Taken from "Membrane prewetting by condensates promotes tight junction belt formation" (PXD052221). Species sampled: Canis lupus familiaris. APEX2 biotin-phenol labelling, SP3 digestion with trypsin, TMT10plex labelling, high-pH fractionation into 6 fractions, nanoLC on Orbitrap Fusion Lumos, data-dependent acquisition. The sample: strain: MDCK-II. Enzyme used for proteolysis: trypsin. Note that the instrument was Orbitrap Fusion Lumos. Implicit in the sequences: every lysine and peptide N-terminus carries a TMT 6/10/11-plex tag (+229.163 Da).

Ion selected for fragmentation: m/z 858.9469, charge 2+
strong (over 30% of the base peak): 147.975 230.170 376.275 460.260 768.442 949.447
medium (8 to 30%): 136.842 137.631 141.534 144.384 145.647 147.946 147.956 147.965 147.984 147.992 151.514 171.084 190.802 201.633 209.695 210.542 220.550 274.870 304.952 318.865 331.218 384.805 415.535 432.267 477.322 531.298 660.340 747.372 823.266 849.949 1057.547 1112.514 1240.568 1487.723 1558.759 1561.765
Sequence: TEAESW[Oxidation]YQTK
Confidence in the match: 90%
Mods: oxidation on W6 | Molecular formula: C71[13C]8H119N15[15N]2O25 | Mass error: +1.2 ppm | Share of listed intensity explained: 51% | Backbone bonds with an ion: 9 of 9
Marked peaks:
cleaved tag	230.170
b1	331.218
y1	376.275
a2	432.267
b2	460.260
y2	477.322
b3	531.298
b4	660.340
b5	747.372
y4	768.442
b6	949.447
y6	1057.547
b7	1112.514
b8	1240.568